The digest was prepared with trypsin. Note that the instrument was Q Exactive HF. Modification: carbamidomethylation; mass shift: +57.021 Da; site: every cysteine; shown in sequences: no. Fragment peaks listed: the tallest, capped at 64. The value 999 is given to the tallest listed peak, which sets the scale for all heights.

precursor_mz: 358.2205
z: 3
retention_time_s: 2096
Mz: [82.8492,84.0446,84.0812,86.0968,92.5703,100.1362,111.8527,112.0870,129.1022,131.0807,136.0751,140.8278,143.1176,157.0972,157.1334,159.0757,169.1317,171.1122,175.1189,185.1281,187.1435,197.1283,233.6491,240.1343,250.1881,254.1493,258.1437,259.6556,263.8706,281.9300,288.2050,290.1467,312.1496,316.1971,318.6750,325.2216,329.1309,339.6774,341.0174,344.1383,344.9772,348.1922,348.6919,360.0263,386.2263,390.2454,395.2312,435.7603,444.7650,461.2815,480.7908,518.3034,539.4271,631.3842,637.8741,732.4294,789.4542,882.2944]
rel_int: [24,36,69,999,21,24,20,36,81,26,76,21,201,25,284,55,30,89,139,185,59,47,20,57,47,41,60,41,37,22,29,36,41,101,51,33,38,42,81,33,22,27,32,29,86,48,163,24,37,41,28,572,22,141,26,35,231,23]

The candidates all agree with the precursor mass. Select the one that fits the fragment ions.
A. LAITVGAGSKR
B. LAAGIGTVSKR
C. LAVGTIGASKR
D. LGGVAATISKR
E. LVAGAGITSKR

C, peptide LAVGTIGASKR.

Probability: 99%
Matched peaks: {"imm(L/I)": 86.0968, "y5": 518.3034, "a2": 157.1334, "y8": 789.4542, "AV-CO internal": 143.1176, "b2": 185.1281, "y8²⁺": 395.2312, "y6": 631.3842, "y1": 175.1189, "y6²⁺": 316.1971, "AV internal": 171.1122, "y8-H2O²⁺": 386.2263, "VG-CO internal": 129.1022, "imm(K-NH3)": 84.0812, "VGT internal": 258.1437, "VGT-H2O internal": 240.1343, "GT internal": 159.0757, "y3": 390.2454, "y5²⁺": 259.6556, "y4": 461.2815, "y9²⁺": 444.7650, "imm(R-NH3)": 112.0870, "y7": 732.4294, "GT-CO internal": 131.0807, "VG internal": 157.0972, "y9-H2O²⁺": 435.7603}